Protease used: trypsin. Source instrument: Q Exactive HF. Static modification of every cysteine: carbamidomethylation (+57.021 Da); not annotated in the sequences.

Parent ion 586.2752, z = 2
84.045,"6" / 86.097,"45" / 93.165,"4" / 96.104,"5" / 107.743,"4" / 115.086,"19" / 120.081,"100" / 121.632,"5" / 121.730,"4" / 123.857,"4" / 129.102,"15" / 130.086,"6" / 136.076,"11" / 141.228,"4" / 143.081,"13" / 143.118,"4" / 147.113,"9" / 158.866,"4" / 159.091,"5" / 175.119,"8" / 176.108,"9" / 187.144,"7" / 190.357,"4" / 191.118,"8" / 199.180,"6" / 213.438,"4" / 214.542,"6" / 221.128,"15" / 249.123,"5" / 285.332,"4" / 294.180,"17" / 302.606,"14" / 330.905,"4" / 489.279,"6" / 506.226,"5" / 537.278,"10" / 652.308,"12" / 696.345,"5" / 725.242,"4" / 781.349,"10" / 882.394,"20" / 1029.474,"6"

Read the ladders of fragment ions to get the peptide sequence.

Precursor m/z = 586.2752, charge = 2+, neutral mass = 1170.536 Da.

y ladder, read from the C-terminal end, beginning with water plus a proton (19.018):
y1 147.113: +128.095 = K
y2 294.180: +147.067 = F
y4 537.278: +243.098 = maybe D + Q, or E + N, or G + W; order not shown
y5 652.308: +115.030 = D
y6 781.349: +129.041 = E
y7 882.394: +101.045 = T
y8 1029.474: +147.080 = F
Taking the last y ion from MH+ leaves 142.07 = a mass that would fit A + A

The steps fix [gap 142.07]FTED[gap 243.098]FK, where a mass stands for residues that they leave open.

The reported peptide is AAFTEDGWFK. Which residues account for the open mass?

142.07 Da is AA, whose residues add up to 142.074.
243.098 Da is GW, whose residues add up to 243.101.
Whole peptide: calculated 1170.535 Da, measured 1170.536.

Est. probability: 99%
Fragment annotation: 147.11 [y1] | 294.18 [y2] | 537.28 [y4] | 652.31 [y5] | 781.35 [y6] | 882.39 [y7] | 1029.47 [y8] | 143.08 [b2] | 129.10 [y1-H2O] | 130.09 [y1-NH3] | 506.23 [y8-H2O++] | 115.09 [a2] | 221.13 [int(FT-CO)] | 249.12 [int(FT)] | 84.05 [immonium E-H2O] | 120.08 [immonium F] | 159.09 [immonium W]